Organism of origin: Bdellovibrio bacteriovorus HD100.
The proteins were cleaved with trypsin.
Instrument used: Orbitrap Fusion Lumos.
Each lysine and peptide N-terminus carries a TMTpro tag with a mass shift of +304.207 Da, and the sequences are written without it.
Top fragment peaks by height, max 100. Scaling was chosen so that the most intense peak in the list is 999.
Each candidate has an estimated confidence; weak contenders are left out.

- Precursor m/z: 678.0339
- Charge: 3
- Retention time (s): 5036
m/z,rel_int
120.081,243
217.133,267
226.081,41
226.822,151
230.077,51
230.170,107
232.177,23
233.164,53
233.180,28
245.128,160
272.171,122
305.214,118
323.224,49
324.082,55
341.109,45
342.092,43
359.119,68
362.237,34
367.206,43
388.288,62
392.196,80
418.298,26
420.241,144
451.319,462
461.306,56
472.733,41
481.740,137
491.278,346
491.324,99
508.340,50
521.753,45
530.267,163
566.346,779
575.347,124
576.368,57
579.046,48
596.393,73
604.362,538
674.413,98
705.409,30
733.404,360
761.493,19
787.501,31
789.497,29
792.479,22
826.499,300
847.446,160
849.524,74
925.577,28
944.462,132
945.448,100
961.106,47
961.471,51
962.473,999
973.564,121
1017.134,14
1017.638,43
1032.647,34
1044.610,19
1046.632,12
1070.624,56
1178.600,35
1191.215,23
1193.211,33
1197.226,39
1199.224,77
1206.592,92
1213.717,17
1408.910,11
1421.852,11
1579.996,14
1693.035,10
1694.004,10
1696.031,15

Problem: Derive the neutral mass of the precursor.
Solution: Neutral mass: 2031.080 Da; formula: (m/z − 1.00728) × 3.

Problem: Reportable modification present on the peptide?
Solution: No.

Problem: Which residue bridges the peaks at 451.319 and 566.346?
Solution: The spacing of 115.027 matches aspartate (D), whose residue mass is 115.027.

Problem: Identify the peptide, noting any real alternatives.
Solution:
  DALENDPFFLDK (high)

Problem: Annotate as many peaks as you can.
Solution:
m/z 120.081: F immonium
m/z 217.133: int(PF-CO)
m/z 230.077: int(ND)
m/z 245.128: int(PF)
m/z 305.214: whole tag
m/z 341.109: int(END-H2O)
m/z 359.119: int(END)
m/z 392.196: int(PFF)
m/z 420.241: b1
m/z 451.319: y1
m/z 491.278: b2
m/z 566.346: y2
m/z 576.368: a3
m/z 604.362: b3
m/z 705.409: a4
m/z 733.404: b4
m/z 826.499: y4
m/z 847.446: b5
m/z 944.462: b6-H2O
m/z 945.448: b6-NH3
m/z 962.473: b6
m/z 973.564: y5
m/z 1070.624: y6
m/z 1178.600: a8
m/z 1206.592: b8
Apparently also in the isolation window: GVNVLADAVKVTLGPKGR, charge 4, m/z 677.43; its peaks: b2 461.306, b3 575.347, b4 674.413, y4 761.493, b5 787.501, y7 1032.647